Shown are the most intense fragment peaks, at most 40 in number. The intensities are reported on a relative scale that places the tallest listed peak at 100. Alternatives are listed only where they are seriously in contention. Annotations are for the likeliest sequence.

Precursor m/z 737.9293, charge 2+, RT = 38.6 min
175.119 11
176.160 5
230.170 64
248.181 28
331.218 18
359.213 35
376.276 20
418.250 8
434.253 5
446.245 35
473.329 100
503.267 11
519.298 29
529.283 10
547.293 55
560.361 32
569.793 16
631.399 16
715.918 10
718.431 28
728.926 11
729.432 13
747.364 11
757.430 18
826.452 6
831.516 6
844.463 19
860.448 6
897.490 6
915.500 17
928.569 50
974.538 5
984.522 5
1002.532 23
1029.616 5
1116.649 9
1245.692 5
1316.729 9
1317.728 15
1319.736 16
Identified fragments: y1 = 376.276, y2 = 473.329, y3 = 560.361, y4 = 631.399, y5 = 718.431, y6 = 831.516, y7 = 928.569, y8 = 1029.616, y9 = 1116.649, b1 = 359.213, b2 = 446.245, b3 = 547.293, b5 = 757.430, b6 = 844.463, b7 = 915.500, b8 = 1002.532, b3-H2O = 529.283, b6-H2O = 826.452, b7-H2O = 897.490, b8-H2O = 984.522, a1 = 331.218, a2 = 418.250, a3 = 519.298, a5 = 729.432, a8 = 974.538, prec-H2O(2+) = 728.926, whole tag = 230.170
Proposed peptide: [TMT6plex]-ESTPLSASPK[TMT6plex]
Match probability: 99%
Could also be: none close
Mods: a TMT 6/10/11-plex tag on the N-terminus and a TMT 6/10/11-plex tag on K10
Theoretical neutral mass: 1473.8445 Da
Mass error: -0.3 ppm
Matched intensity: 81%
Bond coverage: 9 of 9
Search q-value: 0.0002
Measured neutral mass: 1473.844 Da

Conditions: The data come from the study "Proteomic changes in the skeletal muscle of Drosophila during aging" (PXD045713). The material is from Drosophila melanogaster. Recorded for this sample: run type: fraction series; strain: w1118; material: thorax (skeletal muscle), male; mixed conditions: age 1 week and 8 weeks; fraction: 14. The peptides come from proteins digested with trypsin. The mass spectrometer used was Orbitrap Fusion, with HCD as the fragmentation method.